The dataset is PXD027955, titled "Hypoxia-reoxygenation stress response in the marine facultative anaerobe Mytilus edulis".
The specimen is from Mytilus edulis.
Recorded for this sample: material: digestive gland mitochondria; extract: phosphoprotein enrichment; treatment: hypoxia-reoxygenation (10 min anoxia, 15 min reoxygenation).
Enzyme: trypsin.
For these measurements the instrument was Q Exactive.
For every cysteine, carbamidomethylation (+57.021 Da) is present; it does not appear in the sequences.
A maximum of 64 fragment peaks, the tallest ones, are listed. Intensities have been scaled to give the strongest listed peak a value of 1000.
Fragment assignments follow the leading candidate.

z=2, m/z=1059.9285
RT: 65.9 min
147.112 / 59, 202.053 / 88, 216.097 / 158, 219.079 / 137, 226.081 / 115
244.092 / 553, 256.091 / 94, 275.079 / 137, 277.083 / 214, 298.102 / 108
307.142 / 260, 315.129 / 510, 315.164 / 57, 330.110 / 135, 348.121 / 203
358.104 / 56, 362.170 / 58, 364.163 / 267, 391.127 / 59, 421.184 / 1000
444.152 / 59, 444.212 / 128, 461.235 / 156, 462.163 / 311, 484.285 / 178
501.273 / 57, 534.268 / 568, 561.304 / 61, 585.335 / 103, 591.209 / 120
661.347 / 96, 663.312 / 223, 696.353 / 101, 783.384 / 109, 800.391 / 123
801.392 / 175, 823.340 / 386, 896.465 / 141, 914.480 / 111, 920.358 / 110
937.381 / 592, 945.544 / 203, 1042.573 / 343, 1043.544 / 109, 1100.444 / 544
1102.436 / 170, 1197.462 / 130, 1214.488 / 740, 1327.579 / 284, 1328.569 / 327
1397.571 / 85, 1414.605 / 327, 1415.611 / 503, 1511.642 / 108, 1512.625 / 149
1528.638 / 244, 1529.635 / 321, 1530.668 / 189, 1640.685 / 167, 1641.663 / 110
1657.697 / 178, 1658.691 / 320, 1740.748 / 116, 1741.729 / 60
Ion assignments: [(147.112, "y1 +K"), (307.142, "y2 +C"), (364.163, "y3 +G"), (421.184, "y4 +G"), (534.268, "y5 +L"), (663.312, "y6 +E"), (823.340, "y7 +C"), (937.381, "y8 +N"), (1100.444, "y9 +Y"), (1214.488, "y10 +N"), (1327.579, "y11 +L"), (1414.605, "y12 +S"), (1528.638, "y13 +N"), (1657.697, "y14 +E"), (244.092, "b2 +NE"), (315.129, "b3 +A"), (462.163, "b4 +M(ox)"), (591.209, "b5 +E"), (920.358, "y8-NH3"), (1197.462, "y10-NH3"), (1397.571, "y12-NH3"), (226.081, "b2-H2O"), (298.102, "b3-NH3"), (444.152, "b4-H2O"), (216.097, "a2"), (219.079, "AM(ox) internal"), (275.079, "NC internal"), (277.083, "M(ox)E internal"), (315.164, "NSL internal"), (330.110, "EAM(ox)-H2O internal"), (348.121, "EAM(ox) internal"), (391.127, "M(ox)EN internal"), (1415.611, "y12 isotope"), (1529.635, "y13 isotope"), (1658.691, "y14 isotope")]
First choice: NEAM(ox)ENSLNYNCELGGCK [0.99]
Modifications: oxidation on M4
Elemental formula: C83H131N25O34S3
Monoisotopic mass: 2117.8452 Da
Precursor mass error: -1.3 ppm
Bond coverage: 16 of 17
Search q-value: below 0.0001
Source protein: Uncharacterized protein (MEDL_39, A0A8S3PP26)
Species: Mytilus edulis
Neutral mass: 2117.842 Da
Order taken from the database: N1-E2